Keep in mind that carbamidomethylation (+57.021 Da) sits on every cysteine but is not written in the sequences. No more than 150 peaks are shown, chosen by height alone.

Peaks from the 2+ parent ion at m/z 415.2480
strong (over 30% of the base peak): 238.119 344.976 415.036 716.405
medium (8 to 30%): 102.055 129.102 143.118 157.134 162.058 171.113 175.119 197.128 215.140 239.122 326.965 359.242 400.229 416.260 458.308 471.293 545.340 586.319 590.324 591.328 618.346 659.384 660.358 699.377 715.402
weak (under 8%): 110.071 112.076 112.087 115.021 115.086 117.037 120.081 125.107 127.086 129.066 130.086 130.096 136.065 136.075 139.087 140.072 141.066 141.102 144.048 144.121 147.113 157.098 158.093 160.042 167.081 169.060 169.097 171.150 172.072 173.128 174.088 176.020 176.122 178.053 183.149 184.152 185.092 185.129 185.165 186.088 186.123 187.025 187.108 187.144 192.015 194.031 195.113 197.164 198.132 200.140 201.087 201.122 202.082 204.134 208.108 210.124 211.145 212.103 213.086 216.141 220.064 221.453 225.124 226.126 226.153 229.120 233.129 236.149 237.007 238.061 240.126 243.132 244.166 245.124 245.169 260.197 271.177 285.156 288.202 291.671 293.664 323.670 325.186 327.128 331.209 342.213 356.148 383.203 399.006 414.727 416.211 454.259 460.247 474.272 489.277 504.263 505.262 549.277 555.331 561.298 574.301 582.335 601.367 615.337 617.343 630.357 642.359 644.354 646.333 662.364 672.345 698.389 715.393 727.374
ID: LGNSVALR
Probability: 0.99
Modifications: none; Elemental formula: C35H64N12O11; Calculated monoisotopic mass: 828.4818 Da; Error: -0.4 ppm; Matched intensity: 24%; Bonds covered: 7 of 7; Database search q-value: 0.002; Observed mass: 828.481 Da
Fragment assignments: [(175.119, "y1"), (288.202, "y2"), (359.242, "y3"), (458.308, "y4"), (545.340, "y5"), (659.384, "y6"), (716.405, "y7"), (171.113, "b2"), (285.156, "b3"), (158.093, "y1-NH3"), (271.177, "y2-NH3"), (342.213, "y3-NH3"), (642.359, "y6-NH3"), (698.389, "y7-H2O"), (699.377, "y7-NH3"), (143.118, "a2"), (112.087, "imm(R-NH3)"), (144.121, "a2 M+1"), (176.122, "y1 M+1")]

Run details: Proteins were subjected to digestion with trypsin. The instrument in this experiment was Orbitrap Fusion. Multiply charged fragments may be listed at their singly charged m/z, since the data were charge-deconvoluted.